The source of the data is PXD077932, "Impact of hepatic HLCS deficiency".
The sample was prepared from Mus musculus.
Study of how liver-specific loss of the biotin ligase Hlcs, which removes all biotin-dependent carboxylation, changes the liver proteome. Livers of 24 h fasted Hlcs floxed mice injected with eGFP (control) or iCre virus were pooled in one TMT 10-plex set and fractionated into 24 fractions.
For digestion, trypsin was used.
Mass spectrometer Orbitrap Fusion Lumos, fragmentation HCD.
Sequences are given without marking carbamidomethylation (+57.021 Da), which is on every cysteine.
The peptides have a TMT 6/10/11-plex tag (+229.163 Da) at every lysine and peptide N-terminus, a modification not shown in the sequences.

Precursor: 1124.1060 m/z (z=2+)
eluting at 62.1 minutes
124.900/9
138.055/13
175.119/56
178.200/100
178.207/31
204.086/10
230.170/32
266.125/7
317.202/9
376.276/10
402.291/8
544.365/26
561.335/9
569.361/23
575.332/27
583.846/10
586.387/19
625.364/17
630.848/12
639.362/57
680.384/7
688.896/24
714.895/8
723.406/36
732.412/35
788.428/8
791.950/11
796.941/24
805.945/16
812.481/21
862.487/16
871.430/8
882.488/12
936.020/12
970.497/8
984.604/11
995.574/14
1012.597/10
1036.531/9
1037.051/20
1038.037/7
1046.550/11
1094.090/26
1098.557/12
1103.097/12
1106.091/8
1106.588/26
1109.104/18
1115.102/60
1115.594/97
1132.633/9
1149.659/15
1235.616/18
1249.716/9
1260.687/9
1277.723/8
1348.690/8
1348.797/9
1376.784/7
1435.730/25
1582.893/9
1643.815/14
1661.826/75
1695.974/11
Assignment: SLRPESLHQVSFLFSDR 0.99
Modified residues: only the fixed ones | Calculated monoisotopic mass: 2246.2011 Da | Mass error: -1.6 ppm | Share of listed intensity explained: 68% | Cleavages seen: 13 of 16 | Specificity: one end was not made by the enzyme
Peaks accounted for:
| m/z | ion |
|---|---|
| 175.119 | y_1 |
| 230.170 | cleaved tag |
| 266.125 | int. HQ |
| 317.202 | b_1 |
| 402.291 | a_2 |
| 569.361 | b_3-NH3 |
| 575.332 | b_8++ |
| 586.387 | b_3 |
| 630.848 | b_9-NH3++ |
| 639.362 | b_9++ |
| 680.384 | b_10-NH3++ |
| 688.896 | b_10++ |
| 723.406 | b_11-H2O++ |
| 732.412 | b_11++ |
| 796.941 | b_12-H2O++ |
| 805.945 | b_12++ |
| 812.481 | b_5 |
| 862.487 | b_13++ |
| 871.430 | y_7 |
| 882.488 | b_6-NH3 |
| 936.020 | b_14++ |
| 970.497 | y_8 |
| 984.604 | a_7 |
| 995.574 | b_7-NH3 |
| 1012.597 | b_7 |
| 1037.051 | b_16++ |
| 1098.557 | y_9 |
| 1115.102 | precursor-H2O++ |
| 1115.594 | precursor-NH3++ |
| 1132.633 | b_8-NH3 |
| 1149.659 | b_8 |
| 1235.616 | y_10 |
| 1249.716 | a_9 |
| 1260.687 | b_9-NH3 |
| 1277.723 | b_9 |
| 1348.690 | y_11 |
| 1376.784 | b_10 |
| 1435.730 | y_12 |
| 1643.815 | y_14-H2O |
| 1661.826 | y_14 |